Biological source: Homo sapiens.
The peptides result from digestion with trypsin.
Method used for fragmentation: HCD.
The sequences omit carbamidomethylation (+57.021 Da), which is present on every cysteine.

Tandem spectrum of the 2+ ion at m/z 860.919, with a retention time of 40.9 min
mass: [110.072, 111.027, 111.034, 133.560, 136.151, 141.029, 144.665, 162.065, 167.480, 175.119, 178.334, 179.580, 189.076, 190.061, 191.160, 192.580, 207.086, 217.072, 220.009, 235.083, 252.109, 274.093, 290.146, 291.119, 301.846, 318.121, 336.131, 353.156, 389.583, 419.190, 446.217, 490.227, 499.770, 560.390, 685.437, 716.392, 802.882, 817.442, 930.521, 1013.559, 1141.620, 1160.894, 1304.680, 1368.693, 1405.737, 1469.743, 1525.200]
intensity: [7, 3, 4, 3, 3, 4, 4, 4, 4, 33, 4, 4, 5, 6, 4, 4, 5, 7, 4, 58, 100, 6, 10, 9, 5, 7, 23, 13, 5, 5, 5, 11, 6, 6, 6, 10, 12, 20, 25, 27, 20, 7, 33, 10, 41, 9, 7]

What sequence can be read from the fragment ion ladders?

The precursor's neutral mass is 1719.823 Da, given m/z 860.919 and charge 2+.

y series, reading in from the C-terminus, initial value water plus a proton (19.018):
y1 175.119: +156.101 = R
y2 290.146: +115.027 = D
y3 419.190: +129.044 = E
y4 490.227: +71.037 = A
y6 716.392: +226.165 = a mass that would fit L/I + L/I
y7 817.442: +101.050 = T
y8 930.521: +113.079 = L/I
y 1368.693: +438.172 = unidentified residues
y 1469.743: +101.050 = T
Final y -> MH+: 251.09 = maybe H + N; order not shown

b ions: N-terminus first, starting mass one proton (1.007):
b2 252.109: +251.102 = maybe H + N; order not shown
b3 353.156: +101.047 = T

Together the steps give [251.102]T[438.172]LT[226.165]AEDR, with each open stretch written as its mass. Leu and Ile weigh the same, so both are written L.

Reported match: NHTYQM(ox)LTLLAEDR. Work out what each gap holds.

- NH: calculated 251.102, observed 251.102
- YQM(ox): calculated 438.157, observed 438.172
- LL: calculated 226.168, observed 226.165
The whole peptide comes to 1719.825 Da, against 1719.823 measured.

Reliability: confident, 99%
Explained peaks: H immonium at 110.072; y1 at 175.119; b2-NH3 at 235.083; b2 at 252.109; y2 at 290.146; b3-NH3 at 336.131; b3 at 353.156; y3 at 419.190; y4 at 490.227; y6 at 716.392; y7 at 817.442; y8 at 930.521; y9-CH4SO at 1013.559; y10-CH4SO at 1141.620; y11-CH4SO at 1304.680; y11 at 1368.693; y12-CH4SO at 1405.737; y12 at 1469.743